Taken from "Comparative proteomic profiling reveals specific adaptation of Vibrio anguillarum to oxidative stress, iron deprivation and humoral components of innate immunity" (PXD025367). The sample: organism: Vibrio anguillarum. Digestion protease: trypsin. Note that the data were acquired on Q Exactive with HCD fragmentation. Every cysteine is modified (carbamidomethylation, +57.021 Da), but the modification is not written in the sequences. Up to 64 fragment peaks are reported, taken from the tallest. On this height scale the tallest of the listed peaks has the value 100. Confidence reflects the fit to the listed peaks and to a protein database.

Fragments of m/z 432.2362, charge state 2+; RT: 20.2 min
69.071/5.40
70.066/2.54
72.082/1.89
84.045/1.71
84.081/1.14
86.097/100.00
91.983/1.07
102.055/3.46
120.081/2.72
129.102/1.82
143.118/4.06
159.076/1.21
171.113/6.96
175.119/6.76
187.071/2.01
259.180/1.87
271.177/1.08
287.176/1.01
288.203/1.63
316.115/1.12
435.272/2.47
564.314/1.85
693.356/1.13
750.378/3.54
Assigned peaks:
m/z 175.119: y1
m/z 288.203: y2
m/z 435.272: y3
m/z 564.314: y4
m/z 693.356: y5
m/z 750.378: y6
m/z 171.113: b2
m/z 271.177: y2-NH3
m/z 143.118: a2
m/z 159.076: internal GE-CO
m/z 187.071: internal GE
m/z 316.115: internal GEE
m/z 84.045: imm. E-H2O
m/z 86.097: imm. L/I
m/z 102.055: imm. E
m/z 120.081: imm. F
Peptide: IGEEFIR (prob. 99%)
Mods: none
Theoretical neutral mass: 862.4549 Da
Explained intensity: 89%
Bonds covered: 6 of 6
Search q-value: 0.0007
Measured neutral mass: 862.458 Da